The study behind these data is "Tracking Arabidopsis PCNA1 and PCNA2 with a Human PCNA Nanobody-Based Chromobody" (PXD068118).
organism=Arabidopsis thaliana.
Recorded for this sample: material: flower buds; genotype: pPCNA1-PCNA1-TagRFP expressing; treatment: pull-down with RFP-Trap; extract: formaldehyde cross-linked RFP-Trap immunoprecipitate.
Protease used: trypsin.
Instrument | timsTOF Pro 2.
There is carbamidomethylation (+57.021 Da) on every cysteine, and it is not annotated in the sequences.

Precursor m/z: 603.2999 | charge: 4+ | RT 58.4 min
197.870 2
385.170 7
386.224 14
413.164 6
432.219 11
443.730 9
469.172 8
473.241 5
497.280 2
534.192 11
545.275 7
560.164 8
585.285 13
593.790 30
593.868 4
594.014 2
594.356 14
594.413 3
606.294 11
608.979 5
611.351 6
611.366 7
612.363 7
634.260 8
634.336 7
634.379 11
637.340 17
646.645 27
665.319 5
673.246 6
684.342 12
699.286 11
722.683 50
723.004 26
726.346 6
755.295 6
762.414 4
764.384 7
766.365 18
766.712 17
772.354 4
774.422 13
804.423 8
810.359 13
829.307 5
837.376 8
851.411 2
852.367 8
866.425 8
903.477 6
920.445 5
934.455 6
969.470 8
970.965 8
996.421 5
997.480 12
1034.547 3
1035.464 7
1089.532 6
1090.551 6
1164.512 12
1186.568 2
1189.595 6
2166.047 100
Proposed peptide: LMDIDSEHLGIPDAEYHSIVR
How sure: highly likely, 90%
Elemental formula: C105H164N28O35S
Theoretical neutral mass: 2409.1635 Da
Mass error: +2.9 ppm
Bonds covered: 9 of 20
Residues the ladder does not order: D5-I11, D13-A14, H17-R21
Peak identities: 2166.05 = y(19)+; 722.68 = y(19)+++; 593.79 = y(10)++; 646.65 = y(17)+++; 766.37 = y(20)+++; 774.42 = y(6)+; 585.29 = y(10)-NH3++; 684.34 = y(18)+++; 443.73 = y(7)-NH3++; 969.47 = y(17)++; 611.37 = y(5)+; 545.28 = y(9)++; 1089.53 = y(9)+; 413.16 = internal PDAE; 903.48 = y(7)+; 473.24 = b(4)+; 1186.57 = y(10)+